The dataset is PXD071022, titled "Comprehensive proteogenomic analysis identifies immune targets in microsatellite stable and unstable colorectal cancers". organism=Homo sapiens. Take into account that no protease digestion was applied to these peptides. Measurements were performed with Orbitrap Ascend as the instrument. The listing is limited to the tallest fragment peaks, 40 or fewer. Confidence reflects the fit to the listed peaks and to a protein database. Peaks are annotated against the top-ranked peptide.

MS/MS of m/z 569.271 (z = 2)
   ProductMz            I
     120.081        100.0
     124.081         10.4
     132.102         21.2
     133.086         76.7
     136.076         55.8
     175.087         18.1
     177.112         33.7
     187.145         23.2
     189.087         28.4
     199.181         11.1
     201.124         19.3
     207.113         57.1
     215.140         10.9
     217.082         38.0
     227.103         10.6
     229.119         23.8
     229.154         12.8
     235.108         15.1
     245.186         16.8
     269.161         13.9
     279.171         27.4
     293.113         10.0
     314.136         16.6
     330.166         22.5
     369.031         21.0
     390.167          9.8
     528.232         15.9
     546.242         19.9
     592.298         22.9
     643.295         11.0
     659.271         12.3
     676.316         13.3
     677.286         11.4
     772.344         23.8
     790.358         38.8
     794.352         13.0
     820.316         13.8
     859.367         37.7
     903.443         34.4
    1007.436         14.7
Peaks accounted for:
m/z 120.081: immonium F
m/z 132.102: y1
m/z 187.145: int. IT-CO
m/z 189.087: a2
m/z 207.113: int. SF-CO
m/z 215.140: int. IT
m/z 217.082: b2
m/z 227.103: int. PE
m/z 235.108: int. SF
m/z 279.171: y2
m/z 314.136: int. TDP
m/z 330.166: b3
m/z 528.232: b5-H2O
m/z 546.242: b5
m/z 592.298: y5
m/z 643.295: b6
m/z 772.344: b7
m/z 790.358: y7-H2O
m/z 859.367: b8
m/z 903.443: y8-H2O
Peptide call: SEITDPESFL
Certainty: near certain, 99%
Modified residues: none
Bond coverage: 7 of 9
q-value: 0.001
Taxon: Homo sapiens
Observed mass: 1136.527 Da
Stretches of unproven order: S1-E2, T4-D5